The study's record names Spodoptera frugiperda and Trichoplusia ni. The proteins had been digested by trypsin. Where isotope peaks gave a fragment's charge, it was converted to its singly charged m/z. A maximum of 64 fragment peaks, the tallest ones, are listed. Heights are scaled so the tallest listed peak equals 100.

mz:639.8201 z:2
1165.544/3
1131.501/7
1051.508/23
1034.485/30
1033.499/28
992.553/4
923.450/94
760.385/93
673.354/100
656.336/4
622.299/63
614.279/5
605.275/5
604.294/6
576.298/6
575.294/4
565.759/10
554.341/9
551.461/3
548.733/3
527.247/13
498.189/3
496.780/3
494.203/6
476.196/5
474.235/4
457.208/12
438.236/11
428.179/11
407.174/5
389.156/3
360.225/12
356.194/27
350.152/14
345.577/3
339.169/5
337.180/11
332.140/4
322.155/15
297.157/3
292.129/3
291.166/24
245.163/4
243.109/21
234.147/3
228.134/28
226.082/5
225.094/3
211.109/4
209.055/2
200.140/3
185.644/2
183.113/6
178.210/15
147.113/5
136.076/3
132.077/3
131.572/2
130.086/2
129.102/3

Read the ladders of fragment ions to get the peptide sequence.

The precursor's neutral mass is 1277.626 Da, given m/z 639.8201 and charge 2+.

Here is the y series, read from the C-terminus and starting from water plus a proton (19.018):
y1 147.113: +128.095 = K
y3 360.225: +213.112 = maybe G + R, or N + V; order not shown
y5 576.298: +216.073 = maybe D + T, or E + S; order not shown
y6 673.354: +97.056 = P
y7 760.385: +87.031 = S
y8 923.450: +163.065 = Y
y9 1051.508: +128.058 = Q
y10 1165.544: +114.036 = N
Whole peptide (MH+) minus the last y ion: 113.09 = L/I

b-ion series, N-terminus onward, starting at 1.007 (a proton):
b2 228.134: +227.127 = maybe A + R, or L/I + N, or Q + V; order not shown
b3 356.194: +128.060 = Q

Together the steps give LNQYSP[216.073][213.112]K, with each open stretch written as its mass. Read L as L or I.

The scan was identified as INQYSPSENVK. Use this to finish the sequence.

The gap of 216.073 is SE, calculated 216.075.
The gap of 213.112 is NV, calculated 213.111.
Calculated mass 1277.625 Da; observed 1277.626 Da.

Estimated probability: 99%
Peak labels: 673.354 = y6; 923.450 = y8; 760.385 = y7; 1034.485 = y9-17; 1033.499 = y9-18; 228.134 = b2; 356.194 = b3; 1051.508 = y9; 243.109 = NQ internal; 527.247 = PSENV internal; 360.225 = y3; 337.180 = y6^2; 428.179 = PSEN internal; 576.298 = y5; 339.169 = b3-17; 147.113 = y1; 211.109 = b2-17; 200.140 = a2; 1165.544 = y10; 136.076 = immonium Y; 292.129 = QY internal; 129.102 = y1-18; 130.086 = y1-17